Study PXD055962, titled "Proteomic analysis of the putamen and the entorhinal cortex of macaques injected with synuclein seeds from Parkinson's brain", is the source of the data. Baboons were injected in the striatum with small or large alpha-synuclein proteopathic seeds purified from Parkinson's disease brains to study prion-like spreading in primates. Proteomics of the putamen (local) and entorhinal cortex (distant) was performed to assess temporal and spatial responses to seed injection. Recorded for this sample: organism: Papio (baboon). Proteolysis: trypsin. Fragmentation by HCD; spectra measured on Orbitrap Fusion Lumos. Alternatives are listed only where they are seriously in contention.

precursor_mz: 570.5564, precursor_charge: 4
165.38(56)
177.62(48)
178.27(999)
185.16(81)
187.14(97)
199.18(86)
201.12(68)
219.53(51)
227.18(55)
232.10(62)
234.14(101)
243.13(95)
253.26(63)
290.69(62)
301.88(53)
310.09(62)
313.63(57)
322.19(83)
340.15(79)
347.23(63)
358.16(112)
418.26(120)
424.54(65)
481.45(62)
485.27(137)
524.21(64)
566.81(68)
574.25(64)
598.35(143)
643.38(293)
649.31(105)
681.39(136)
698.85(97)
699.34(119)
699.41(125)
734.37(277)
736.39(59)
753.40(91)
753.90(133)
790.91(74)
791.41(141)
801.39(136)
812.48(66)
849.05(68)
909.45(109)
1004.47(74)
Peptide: KVADALTLAVGHVDDMPQALSK
Confidence: confident, 99%
Other contenders: none
Modifications: none | Calculated monoisotopic mass: 2278.1991 Da | Error: -1.1 ppm | Explained intensity: 47% | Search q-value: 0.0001 | Measured neutral mass: 2278.196 Da | Stretches of unproven order: K1-A5, G11-V13, P17-Q18, S21-K22
Fragment annotation: y4-NH3 2+ at 201.12 | y2 at 234.14 | y6 2+ at 322.19 | y3 at 347.23 | y4 at 418.26 | b5 at 485.27 | b6 at 598.35 | y6 at 643.38 | y12 2+ at 649.31 | b7-H2O at 681.39 | y13 2+ at 698.85 | y13 2+ isotope at 699.34 | b7 at 699.41 | y14 2+ at 734.37 | b15 2+ at 753.40 | b15 2+ isotope at 753.90 | y15 2+ at 790.91 | y15 2+ isotope at 791.41 | b8 at 812.48 | y9 at 1004.47